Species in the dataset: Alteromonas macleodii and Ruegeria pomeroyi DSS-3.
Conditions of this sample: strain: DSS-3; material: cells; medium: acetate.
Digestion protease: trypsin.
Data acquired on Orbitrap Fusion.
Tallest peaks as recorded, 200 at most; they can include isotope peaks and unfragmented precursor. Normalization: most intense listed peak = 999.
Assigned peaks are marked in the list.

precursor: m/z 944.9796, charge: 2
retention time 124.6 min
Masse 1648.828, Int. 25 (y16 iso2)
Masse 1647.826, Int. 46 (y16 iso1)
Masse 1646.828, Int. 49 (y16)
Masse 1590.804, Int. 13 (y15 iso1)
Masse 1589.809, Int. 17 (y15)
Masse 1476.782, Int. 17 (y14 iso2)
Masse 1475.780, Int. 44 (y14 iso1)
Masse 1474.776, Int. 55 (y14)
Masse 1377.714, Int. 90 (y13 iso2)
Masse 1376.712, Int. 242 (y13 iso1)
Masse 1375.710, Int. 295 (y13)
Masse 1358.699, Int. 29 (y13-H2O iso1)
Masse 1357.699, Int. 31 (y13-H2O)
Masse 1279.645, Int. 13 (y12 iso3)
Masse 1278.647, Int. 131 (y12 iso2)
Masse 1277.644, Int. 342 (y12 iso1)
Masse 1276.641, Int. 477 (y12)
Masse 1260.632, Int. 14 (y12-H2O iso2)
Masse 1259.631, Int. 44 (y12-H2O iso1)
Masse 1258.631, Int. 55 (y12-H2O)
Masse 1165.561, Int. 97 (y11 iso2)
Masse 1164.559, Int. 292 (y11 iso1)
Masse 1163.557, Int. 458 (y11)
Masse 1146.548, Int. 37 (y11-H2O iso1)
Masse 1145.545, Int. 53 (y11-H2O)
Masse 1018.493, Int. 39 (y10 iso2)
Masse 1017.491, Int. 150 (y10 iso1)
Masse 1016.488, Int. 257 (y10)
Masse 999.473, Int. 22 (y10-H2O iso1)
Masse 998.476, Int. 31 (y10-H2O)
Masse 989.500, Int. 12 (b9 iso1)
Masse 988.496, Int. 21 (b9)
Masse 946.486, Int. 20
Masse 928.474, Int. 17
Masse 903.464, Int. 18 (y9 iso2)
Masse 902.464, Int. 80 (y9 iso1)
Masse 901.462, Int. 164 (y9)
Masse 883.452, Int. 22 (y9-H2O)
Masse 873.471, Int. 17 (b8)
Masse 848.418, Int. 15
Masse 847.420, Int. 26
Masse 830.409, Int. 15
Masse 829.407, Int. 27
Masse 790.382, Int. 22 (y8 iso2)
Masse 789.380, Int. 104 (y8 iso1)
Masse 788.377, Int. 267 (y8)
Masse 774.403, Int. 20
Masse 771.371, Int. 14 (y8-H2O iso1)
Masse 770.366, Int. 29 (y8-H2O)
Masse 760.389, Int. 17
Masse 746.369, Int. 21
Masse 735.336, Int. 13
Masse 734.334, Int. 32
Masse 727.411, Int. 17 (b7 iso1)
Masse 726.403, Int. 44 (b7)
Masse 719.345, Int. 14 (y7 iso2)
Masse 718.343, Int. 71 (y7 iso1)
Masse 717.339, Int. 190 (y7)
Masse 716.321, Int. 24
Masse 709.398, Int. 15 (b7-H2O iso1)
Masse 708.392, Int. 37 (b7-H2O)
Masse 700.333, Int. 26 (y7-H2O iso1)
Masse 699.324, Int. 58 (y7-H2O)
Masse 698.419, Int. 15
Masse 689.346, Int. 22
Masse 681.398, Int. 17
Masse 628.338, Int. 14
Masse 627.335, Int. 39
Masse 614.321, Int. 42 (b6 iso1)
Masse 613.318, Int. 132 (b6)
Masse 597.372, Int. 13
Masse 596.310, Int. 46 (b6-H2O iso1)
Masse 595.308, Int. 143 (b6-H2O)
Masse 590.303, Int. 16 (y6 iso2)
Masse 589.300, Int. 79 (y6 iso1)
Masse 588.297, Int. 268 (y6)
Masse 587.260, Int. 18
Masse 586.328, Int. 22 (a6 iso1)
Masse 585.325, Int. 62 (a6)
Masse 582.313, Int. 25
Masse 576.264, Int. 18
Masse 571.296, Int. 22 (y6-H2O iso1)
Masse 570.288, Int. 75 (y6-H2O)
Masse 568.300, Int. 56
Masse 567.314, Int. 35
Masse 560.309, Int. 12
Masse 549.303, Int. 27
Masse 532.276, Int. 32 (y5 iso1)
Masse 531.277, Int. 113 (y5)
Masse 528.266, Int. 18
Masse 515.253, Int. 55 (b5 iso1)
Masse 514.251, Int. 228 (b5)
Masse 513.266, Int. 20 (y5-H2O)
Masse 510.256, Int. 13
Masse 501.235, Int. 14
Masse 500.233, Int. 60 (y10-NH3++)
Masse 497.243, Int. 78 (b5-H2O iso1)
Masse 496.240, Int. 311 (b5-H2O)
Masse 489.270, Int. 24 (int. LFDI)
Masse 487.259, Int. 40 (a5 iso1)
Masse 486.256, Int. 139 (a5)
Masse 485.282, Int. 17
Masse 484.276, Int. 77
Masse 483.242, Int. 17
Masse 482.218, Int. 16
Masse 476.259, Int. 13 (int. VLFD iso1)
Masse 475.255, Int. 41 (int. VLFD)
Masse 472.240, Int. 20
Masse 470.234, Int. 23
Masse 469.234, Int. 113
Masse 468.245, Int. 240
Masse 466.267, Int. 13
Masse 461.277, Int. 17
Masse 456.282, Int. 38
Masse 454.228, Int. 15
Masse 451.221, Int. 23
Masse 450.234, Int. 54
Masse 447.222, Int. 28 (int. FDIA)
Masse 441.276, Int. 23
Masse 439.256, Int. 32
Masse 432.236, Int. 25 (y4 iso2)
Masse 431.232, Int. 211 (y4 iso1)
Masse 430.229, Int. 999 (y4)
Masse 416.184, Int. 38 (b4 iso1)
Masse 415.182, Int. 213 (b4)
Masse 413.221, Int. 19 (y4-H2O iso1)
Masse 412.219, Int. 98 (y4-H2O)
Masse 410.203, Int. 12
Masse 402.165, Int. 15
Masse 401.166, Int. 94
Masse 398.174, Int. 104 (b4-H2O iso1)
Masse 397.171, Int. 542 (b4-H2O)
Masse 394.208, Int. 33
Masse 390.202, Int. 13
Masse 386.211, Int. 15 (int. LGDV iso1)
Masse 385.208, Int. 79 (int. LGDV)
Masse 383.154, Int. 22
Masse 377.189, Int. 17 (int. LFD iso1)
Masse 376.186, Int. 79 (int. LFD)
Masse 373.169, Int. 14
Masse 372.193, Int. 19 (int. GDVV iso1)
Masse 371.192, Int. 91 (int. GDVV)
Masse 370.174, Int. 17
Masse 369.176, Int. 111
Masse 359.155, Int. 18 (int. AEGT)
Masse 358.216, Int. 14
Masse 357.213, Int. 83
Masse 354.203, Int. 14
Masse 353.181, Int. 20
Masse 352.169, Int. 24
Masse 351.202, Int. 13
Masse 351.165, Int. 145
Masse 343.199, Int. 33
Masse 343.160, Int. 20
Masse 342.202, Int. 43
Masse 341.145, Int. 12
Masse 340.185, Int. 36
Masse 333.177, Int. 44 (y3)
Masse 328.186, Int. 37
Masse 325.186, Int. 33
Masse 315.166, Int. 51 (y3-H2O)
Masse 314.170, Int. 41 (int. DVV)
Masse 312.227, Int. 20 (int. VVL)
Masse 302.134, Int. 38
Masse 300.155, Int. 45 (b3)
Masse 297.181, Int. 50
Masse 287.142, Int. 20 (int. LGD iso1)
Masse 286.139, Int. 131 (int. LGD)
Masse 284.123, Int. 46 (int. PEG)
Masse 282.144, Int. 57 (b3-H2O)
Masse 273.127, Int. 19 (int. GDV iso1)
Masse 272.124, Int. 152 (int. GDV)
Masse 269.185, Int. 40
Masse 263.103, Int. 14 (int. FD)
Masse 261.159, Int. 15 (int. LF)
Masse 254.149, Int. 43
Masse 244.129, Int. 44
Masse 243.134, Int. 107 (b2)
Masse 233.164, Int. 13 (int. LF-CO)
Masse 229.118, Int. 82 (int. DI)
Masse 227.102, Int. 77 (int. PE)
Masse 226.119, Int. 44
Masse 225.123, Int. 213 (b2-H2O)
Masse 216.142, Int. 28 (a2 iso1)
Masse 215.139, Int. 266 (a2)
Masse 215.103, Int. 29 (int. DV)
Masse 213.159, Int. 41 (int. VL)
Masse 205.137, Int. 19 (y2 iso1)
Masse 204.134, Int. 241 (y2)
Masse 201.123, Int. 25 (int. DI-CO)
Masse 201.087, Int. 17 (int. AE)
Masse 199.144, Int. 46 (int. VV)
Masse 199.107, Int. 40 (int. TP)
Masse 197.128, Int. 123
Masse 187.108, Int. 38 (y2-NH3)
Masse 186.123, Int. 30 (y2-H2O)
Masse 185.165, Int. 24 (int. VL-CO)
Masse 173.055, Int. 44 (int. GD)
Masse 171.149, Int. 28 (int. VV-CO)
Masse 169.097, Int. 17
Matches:
#1 ELGDVVLFDIAEGTPEGK, 0.99
Mass error: -1.0 ppm | Intensity explained: 81% | Cleavages seen: 15 of 17 | Species: Ruegeria pomeroyi